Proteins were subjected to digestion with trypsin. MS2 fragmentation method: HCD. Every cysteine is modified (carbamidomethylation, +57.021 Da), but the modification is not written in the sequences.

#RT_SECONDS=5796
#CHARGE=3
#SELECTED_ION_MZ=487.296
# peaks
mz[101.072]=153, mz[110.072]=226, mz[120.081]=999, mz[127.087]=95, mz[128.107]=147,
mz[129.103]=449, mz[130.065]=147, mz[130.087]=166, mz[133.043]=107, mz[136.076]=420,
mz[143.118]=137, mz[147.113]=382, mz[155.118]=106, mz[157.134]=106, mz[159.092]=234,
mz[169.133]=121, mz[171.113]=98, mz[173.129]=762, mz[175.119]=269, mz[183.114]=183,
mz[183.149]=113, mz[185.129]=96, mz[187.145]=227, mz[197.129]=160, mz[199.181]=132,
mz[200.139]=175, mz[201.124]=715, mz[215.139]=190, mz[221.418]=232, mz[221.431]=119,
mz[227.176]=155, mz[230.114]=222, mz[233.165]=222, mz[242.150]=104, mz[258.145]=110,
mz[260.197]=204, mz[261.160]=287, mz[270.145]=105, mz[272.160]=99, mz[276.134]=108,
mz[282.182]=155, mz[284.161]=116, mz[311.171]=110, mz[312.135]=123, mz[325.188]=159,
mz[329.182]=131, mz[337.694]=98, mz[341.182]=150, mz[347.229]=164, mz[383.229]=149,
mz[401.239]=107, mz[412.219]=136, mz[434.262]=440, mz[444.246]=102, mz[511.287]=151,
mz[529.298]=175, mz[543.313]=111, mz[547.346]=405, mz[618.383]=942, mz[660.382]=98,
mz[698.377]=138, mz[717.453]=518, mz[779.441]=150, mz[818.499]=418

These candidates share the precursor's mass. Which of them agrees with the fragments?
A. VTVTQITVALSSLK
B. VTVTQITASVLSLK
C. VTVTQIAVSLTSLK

Result: A, VTVTQITVALSSLK.

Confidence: firm
Fragment ions: 101.072 immonium Q; 129.103 y1-H2O; 130.087 y1-NH3; 143.118 int VA-CO; 147.113 y1; 157.134 int AL-CO; 171.113 int VA; 173.129 a2; 183.114 b2-H2O; 185.129 int AL; 187.145 int IT-CO; 197.129 int IT-H2O; 201.124 b2; 215.139 int IT; 230.114 int TQ; 242.150 int QI; 260.197 y2; 272.160 int TVA; 282.182 b3-H2O; 311.171 int VTQ-H2O; 329.182 int VTQ; 347.229 y3; 383.229 b4-H2O; 401.239 b4; 434.262 y4; 444.246 int TQIT; 511.287 b5-H2O; 529.298 b5; 547.346 y5; 618.383 y6; 717.453 y7; 818.499 y8